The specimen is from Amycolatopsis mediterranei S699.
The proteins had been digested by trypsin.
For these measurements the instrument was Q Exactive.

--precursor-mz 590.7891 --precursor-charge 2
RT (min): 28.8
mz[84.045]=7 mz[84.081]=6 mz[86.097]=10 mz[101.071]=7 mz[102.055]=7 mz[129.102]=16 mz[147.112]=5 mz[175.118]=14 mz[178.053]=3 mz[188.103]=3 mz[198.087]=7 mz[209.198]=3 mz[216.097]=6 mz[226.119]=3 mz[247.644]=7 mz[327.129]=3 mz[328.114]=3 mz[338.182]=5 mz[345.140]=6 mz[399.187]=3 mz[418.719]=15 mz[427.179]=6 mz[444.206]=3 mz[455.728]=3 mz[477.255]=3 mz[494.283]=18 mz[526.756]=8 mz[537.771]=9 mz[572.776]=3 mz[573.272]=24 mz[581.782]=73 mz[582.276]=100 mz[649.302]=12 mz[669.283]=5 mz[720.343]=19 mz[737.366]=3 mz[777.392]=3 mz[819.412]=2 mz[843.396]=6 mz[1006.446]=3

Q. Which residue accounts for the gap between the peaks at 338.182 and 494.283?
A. gap=156.101; residue=arginine (R); residue mass=156.101

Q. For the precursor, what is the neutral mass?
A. 1179.564 Da, calculated as (m/z − 1.00728) × 2.

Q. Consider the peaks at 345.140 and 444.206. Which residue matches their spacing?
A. Spacing 99.066 -> valine (V), residue mass 99.068.

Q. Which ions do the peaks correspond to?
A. 84.045 = imm E-H2O, 101.071 = a1, 102.055 = imm E, 175.118 = y1, 188.103 = a2, 198.087 = b2-H2O, 216.097 = b2, 327.129 = b3-H2O, 328.114 = b3-NH3, 338.182 = y2, 345.140 = b3, 418.719 = y7^2+, 427.179 = b4-NH3, 444.206 = b4, 477.255 = y3-NH3, 494.283 = y3, 526.756 = y9^2+, 581.782 = precursor-H2O^2+, 582.276 = precursor-NH3^2+, 649.302 = y5-NH3, 669.283 = b7-H2O, 720.343 = y6-NH3, 737.366 = y6, 819.412 = y7-NH3, 843.396 = b8, 1006.446 = b9

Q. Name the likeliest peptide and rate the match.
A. {"QSEVAGDRYR": "99%"}

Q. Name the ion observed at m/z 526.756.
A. That's y9^2+ at m/z 526.756, in other words the last 9 residues (SEVAGDRYR), charge 2+.

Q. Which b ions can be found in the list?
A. b2, b3, b4, b8 and b9.

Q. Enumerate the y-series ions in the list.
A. y1, y2, y3, y6, y7 and y9.

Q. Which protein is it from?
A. Uncharacterized protein (RAM_00205, A0A9R0NQ32), residues 102 to 111.